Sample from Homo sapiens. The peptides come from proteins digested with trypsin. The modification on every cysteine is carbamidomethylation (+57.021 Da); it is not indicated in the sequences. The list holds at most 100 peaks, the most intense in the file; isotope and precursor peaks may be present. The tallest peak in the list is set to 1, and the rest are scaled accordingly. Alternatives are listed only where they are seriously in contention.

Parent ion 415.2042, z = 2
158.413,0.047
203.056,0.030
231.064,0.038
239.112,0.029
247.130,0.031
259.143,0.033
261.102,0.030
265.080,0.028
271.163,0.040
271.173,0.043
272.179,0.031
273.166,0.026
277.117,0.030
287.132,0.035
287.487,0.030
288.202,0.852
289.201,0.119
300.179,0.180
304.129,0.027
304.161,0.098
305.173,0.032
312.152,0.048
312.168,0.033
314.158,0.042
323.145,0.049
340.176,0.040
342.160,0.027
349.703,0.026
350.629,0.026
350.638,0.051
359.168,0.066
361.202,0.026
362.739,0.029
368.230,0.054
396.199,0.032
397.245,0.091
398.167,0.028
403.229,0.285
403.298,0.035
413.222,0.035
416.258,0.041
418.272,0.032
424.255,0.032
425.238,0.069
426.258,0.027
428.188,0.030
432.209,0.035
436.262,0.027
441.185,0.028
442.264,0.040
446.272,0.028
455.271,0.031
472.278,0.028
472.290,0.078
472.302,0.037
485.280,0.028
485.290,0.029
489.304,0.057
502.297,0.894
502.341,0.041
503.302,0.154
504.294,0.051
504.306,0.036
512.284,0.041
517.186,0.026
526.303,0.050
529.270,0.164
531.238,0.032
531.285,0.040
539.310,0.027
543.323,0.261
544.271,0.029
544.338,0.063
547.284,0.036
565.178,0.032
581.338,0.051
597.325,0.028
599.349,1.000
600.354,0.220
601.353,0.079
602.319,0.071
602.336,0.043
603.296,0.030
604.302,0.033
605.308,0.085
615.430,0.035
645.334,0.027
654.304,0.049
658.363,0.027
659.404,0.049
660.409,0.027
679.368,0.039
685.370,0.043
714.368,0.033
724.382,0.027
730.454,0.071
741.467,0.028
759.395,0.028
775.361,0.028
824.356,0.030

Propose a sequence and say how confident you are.
DDPVDLR, probability 98%

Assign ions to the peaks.
y5 (599.349); y4 (502.297); y2 (288.202); y3 (403.229); y5 isotope (600.354); y5++ (300.179); y4 isotope (503.302); y5 2nd isotope (601.353); internal-PVDL (425.238); y5-H2O (581.338); internal-DPV (312.152); y2-NH3 (271.173); b2 (231.064); y4 2nd isotope (504.306)

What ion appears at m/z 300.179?
The peak at m/z 300.179 is y5++: the last 5 residues (PVDLR), charge 2+.

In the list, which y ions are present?
y2, y3, y4 and y5.